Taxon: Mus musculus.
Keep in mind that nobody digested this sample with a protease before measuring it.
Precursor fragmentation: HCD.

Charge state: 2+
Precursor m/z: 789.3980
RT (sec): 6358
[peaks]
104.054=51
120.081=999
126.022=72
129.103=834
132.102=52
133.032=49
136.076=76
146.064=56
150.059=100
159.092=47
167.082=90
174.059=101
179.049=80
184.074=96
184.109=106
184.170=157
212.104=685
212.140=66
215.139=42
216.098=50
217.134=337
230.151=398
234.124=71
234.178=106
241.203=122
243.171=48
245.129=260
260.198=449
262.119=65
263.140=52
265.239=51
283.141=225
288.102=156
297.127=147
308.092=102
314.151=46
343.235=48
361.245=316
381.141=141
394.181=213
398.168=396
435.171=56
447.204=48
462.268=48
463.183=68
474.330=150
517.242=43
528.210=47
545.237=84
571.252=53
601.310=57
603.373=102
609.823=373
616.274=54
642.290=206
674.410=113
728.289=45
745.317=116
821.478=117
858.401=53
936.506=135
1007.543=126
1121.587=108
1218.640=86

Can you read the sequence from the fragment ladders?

Converting the precursor at m/z 789.3980 (2+) to neutral mass gives 1576.781 Da.

With water plus a proton (19.018) as the starting point, the y ladder from the C-terminus reads:
y1 132.102: +113.084 = L/I
y2 260.198: +128.096 = K
y3 361.245: +101.047 = T
y4 474.330: +113.085 = L/I
y5 603.373: +129.043 = E
y6 674.410: +71.037 = A
y7 821.478: +147.068 = F
y8 936.506: +115.028 = D
y9 1007.543: +71.037 = A
y10 1121.587: +114.044 = N
y11 1218.640: +97.053 = P
Last y -> MH+ (whole peptide): 359.15 = residues left unassigned

Stepping through the b ions from the N-terminus, beginning from a proton (1.007):
b ion 571.252: +570.245 = residues left unassigned
b ion 642.290: +71.038 = A

Together the steps give {359.15}PNADFAELTKL, with each open stretch written as its mass. L = Leu or Ile.

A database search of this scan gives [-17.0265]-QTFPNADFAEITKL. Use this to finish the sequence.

- [-17.0265]-QTF: calculated 359.148, observed 359.15
Total: 1576.777 Da calculated, 1576.781 Da from the precursor.

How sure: secure, 99%
Labelled peaks:
F immonium: 120.081
y1: 132.102
y2-NH3: 243.171
y2: 260.198
int. PNA: 283.141
y3-H2O: 343.235
y3: 361.245
int. PNAD: 398.168
int. DFAE: 463.183
y4: 474.330
int. PNADF: 545.237
b5: 571.252
y11-NH3^2: 601.310
y5: 603.373
y11^2: 609.823
int. PNADFA: 616.274
b6: 642.290
y6: 674.410
y7: 821.478
y8: 936.506
y9: 1007.543
y10: 1121.587
y11: 1218.640